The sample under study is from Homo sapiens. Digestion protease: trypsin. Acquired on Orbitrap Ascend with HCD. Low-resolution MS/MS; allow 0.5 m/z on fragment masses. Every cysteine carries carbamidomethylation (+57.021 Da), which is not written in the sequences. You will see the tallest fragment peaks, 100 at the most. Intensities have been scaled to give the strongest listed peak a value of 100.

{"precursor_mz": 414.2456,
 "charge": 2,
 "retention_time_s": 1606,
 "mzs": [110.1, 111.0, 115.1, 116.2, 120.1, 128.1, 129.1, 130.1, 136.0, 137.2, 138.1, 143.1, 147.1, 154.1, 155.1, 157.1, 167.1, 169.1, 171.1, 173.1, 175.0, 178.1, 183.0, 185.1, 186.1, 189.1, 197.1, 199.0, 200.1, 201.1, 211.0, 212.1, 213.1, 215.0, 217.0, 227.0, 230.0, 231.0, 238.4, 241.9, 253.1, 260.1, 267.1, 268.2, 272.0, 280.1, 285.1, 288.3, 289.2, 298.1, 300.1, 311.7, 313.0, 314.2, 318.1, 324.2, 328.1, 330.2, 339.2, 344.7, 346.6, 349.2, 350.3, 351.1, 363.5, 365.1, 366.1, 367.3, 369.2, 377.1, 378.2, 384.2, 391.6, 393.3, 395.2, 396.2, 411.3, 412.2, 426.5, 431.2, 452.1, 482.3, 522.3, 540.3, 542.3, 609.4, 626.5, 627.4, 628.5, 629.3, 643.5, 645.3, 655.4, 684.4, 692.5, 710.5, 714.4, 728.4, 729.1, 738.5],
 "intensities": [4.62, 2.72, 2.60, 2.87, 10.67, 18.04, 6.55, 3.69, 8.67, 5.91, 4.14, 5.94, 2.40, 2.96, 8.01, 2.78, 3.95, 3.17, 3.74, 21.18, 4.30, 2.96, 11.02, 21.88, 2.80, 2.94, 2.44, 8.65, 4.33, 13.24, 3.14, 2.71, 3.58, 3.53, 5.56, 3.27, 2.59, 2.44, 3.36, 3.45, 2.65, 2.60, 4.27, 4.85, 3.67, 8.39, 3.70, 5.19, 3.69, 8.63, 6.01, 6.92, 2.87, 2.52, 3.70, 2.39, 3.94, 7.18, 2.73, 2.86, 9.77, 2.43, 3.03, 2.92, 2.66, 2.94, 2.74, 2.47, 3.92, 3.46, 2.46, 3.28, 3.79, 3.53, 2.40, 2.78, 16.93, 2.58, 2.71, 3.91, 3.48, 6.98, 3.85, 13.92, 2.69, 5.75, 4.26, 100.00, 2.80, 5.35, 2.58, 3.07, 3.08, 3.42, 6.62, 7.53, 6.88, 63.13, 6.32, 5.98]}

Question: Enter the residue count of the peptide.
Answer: It has 7 residues.

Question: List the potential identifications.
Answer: VTSELLR(+10) [secure, 99%]

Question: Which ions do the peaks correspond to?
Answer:
  167.1 y(1)-H2O
  173.1 a(2)
  183.0 b(2)-H2O
  185.1 y(1)
  201.1 b(2)
  260.1 a(3)
  280.1 y(2)-H2O
  298.1 y(2)
  411.3 y(3)
  412.2 y(3) isotope
  522.3 y(4)-H2O
  540.3 y(4)
  627.4 y(5)
  628.5 y(5) isotope
  728.4 y(6)

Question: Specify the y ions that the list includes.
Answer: y1, y2, y3, y4, y5 and y6.

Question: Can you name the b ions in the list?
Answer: b2.

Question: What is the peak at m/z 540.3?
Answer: Identity of m/z 540.3: y(4) - the last 4 residues (ELLR), charge 1+.

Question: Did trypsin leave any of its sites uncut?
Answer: It has none.